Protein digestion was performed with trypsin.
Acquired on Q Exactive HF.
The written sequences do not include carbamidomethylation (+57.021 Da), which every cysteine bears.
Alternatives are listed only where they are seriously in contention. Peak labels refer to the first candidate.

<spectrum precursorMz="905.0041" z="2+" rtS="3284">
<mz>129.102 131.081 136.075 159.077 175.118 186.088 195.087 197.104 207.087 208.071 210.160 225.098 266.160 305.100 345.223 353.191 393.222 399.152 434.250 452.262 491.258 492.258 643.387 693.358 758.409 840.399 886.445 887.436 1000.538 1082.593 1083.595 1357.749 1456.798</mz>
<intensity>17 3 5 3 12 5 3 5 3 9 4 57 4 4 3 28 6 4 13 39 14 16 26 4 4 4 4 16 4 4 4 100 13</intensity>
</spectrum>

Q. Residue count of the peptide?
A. It has 16 residues.

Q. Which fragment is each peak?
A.
175.118  y1 +R
345.223  y3 +IG
643.387  y6 +GQI
758.409  y7 +D
1000.538  y9 +LE
1357.749  y12 +PFI
1456.798  y13 +V
225.098  b2 +SH
353.191  b3 +K
452.262  b4 +V
492.258  y9-NH3++
207.087  b2-H2O
434.250  b4-H2O
197.104  a2
186.088  int GQ
266.160  int HK

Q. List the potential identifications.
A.
  SHKVPFILEDGQIIGR (confidence 0.99)